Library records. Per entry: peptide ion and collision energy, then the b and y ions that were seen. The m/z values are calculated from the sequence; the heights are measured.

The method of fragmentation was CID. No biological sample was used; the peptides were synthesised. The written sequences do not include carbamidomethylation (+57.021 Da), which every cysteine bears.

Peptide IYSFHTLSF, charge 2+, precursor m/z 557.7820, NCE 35
166.086	100	y(1)+
253.118	320	y(2)+
277.155	310	b(2)+
364.187	60	b(3)+
366.202	20	y(3)+
376.192	10	y(6)++
419.708	20	y(7)++
431.727	10	b(7)++
467.250	30	y(4)+
475.243	220	b(8)++
501.240	50	y(8)++
511.255	30	b(4)+
604.309	50	y(5)+
648.314	60	b(5)+
749.362	40	b(6)+
751.377	70	y(6)+
838.409	999	y(7)+
862.446	410	b(7)+
949.478	320	b(8)+
1001.473	100	y(8)+

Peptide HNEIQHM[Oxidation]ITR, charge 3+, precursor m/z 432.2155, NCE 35
175.119	50	y(1)+
247.622	20	b(4)++
252.109	200	b(2)+
268.647	10	y(4)++
276.167	100	y(2)+
311.651	30	b(5)++
337.176	360	y(5)++
380.180	649	b(6)++
381.152	210	b(3)+
389.251	430	y(3)+
401.205	20	y(6)++
453.698	330	b(7)++
457.747	90	y(7)++
494.236	260	b(4)+
510.240	70	b(8)++
522.269	210	y(8)++
536.286	490	y(4)+
560.764	40	b(9)++
579.290	999	y(9)++
622.294	579	b(5)+
673.345	290	y(5)+
759.353	30	b(6)+
801.404	50	y(6)+

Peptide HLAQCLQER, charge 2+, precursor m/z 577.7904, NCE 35
175.119	20	y(1)+
251.150	360	b(2)+
304.162	140	y(2)+
305.642	20	b(5)++
322.187	30	b(3)+
417.200	10	y(6)++
432.220	40	y(3)+
450.246	40	b(4)+
509.261	30	y(8)++
545.304	50	y(4)+
610.277	20	b(5)+
705.335	100	y(5)+
723.361	30	b(6)+
833.393	190	y(6)+
851.419	30	b(7)+
904.431	999	y(7)+
980.462	60	b(8)+
1017.515	160	y(8)+